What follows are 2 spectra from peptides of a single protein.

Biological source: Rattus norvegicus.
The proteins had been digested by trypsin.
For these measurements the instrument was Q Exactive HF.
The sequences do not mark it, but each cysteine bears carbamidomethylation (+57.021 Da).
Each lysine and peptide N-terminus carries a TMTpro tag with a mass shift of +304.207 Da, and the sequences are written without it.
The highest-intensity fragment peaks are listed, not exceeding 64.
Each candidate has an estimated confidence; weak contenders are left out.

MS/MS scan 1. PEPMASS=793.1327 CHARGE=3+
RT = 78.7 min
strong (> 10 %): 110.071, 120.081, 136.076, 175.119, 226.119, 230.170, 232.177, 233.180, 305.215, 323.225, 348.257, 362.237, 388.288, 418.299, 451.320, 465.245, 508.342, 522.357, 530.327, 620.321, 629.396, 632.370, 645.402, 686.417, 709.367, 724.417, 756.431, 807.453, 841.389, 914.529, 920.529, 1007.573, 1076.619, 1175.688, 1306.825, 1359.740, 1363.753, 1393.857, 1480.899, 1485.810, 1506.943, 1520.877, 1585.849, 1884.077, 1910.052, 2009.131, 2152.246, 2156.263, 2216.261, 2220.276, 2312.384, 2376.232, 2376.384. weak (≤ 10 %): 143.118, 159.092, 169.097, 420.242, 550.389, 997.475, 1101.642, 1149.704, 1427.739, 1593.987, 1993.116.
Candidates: {"LIDKLDSLM(ox)SEGK": 0.99}
Assigned peaks:
m/z 305.215: cleaved tag
m/z 418.299: b(1)
m/z 451.320: y(1)
m/z 508.342: y(2)
m/z 645.402: b(6)-NH3++
m/z 724.417: y(4)
m/z 807.453: y(5)-CH4SO
m/z 1007.573: y(7)-CH4SO
m/z 1306.825: b(6)
m/z 1393.857: b(7)
m/z 1506.943: b(8)
m/z 1910.052: b(12)-NH3

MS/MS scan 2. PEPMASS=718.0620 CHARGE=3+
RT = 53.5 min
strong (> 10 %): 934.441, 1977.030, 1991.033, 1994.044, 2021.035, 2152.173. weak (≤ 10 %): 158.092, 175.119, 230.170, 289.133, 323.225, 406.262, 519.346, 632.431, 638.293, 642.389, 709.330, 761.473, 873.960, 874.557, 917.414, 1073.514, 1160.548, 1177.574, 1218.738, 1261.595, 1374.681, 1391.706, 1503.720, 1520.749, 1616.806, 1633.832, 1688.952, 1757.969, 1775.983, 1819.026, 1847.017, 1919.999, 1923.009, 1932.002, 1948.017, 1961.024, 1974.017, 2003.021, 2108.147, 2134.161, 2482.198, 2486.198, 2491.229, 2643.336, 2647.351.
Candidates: {"TILEITSRPQASSSAMR": 0.99}
Assigned peaks:
m/z 158.092: y(1)-NH3
m/z 175.119: y(1)
m/z 289.133: y(2)-NH3
m/z 406.262: b(1)
m/z 519.346: b(2)
m/z 632.431: b(3)
m/z 638.293: y(6)
m/z 709.330: y(7)
m/z 761.473: b(4)
m/z 873.960: y(16)++
m/z 874.557: b(5)
m/z 917.414: y(9)-NH3
m/z 934.441: y(9)
m/z 1073.514: y(10)-NH3
m/z 1160.548: y(11)-NH3
m/z 1177.574: y(11)
m/z 1218.738: b(8)
m/z 1261.595: y(12)-NH3
m/z 1374.681: y(13)-NH3
m/z 1391.706: y(13)
m/z 1503.720: y(14)-NH3
m/z 1520.749: y(14)
m/z 1616.806: y(15)-NH3
m/z 1633.832: y(15)
m/z 1688.952: b(13)
m/z 1757.969: b(14)-H2O
m/z 1775.983: b(14)
m/z 1819.026: a(15)
m/z 1847.017: b(15)
m/z 1961.024: b(16)-NH3
m/z 2152.173: precursor

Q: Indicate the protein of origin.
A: Dedicator of cytokinesis protein 4 (Dock4, A0A8I5ZNR8).